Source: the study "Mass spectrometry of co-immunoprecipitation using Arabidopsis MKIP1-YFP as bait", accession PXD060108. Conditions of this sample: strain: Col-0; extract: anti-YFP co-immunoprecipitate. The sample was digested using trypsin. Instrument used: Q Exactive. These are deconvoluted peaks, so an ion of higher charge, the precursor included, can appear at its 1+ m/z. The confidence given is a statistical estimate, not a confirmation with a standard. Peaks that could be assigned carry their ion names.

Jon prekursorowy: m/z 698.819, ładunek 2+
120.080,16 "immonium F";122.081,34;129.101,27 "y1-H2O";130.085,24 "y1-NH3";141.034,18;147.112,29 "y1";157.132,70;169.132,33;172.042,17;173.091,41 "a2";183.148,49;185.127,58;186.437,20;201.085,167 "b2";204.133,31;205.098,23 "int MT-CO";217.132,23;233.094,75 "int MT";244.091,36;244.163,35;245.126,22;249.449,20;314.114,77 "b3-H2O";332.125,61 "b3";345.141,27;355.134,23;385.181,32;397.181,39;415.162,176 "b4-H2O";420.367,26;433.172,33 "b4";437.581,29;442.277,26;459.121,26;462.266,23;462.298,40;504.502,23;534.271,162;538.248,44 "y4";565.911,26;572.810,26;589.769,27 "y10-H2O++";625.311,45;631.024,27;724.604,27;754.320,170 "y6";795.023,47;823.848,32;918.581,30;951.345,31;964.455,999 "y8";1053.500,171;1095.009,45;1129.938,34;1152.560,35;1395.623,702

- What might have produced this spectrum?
  EAMTPLSEFEDK
Confidence in the match: 99%